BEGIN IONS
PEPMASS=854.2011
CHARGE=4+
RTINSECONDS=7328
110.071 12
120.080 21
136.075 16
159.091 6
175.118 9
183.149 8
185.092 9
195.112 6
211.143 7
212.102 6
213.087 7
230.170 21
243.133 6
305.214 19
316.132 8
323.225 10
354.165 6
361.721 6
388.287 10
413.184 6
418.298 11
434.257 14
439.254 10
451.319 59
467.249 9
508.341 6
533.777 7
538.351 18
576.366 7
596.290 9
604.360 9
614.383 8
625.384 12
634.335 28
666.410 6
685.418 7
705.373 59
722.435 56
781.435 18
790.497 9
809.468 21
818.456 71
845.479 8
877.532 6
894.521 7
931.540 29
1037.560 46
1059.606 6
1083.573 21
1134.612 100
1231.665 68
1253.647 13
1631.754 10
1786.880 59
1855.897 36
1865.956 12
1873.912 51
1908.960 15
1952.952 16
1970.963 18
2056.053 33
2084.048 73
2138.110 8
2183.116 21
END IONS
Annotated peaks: {"451.319": "y1 +K(tmtpro)", "538.351": "y2 +S", "625.384": "y3 +S", "722.435": "y4 +P", "361.721": "y4(2+)", "809.468": "y5 +S", "1037.560": "y7 +PM", "1134.612": "y8 +P", "1231.665": "y9 +P", "1865.956": "y15", "434.257": "b1 +(tmtpro)-E", "634.335": "b3 +AE", "705.373": "b4 +A", "818.456": "b5 +L", "931.540": "b6 +L", "1059.606": "b7 +Q", "1786.880": "b14", "1873.912": "b15 +S", "1970.963": "b16 +P", "2084.048": "b17 +I", "2183.116": "b18 +V", "1855.897": "b15-H2O", "1952.952": "b16-H2O", "2056.053": "a17", "183.149": "int PI-CO", "185.092": "int SP", "195.112": "int PP", "211.143": "int PI", "316.132": "int PMS", "413.184": "int PPMS", "305.214": "whole tag"}
Proposed peptide: (tmtpro)-EAEALLQSMGLTTDSPIVPPPMSPSSK(tmtpro) + a sodium ion in place of a proton (+21.982 Da) (site open)
Conf.: high, 90%
Protein: Cytoplasmic dynein 1 intermediate chain 2 (Dync1i2, O88487); Position in protein: 59-85; Neutral mass: 3412.775 Da

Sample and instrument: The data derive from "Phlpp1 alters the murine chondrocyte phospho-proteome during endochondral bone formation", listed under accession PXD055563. Source species: Mus musculus. Conditions of this sample: material: chondrocytes; extract: total protein (unenriched); fraction: 09. The digest was prepared with trypsin. The data come from Orbitrap Fusion Lumos.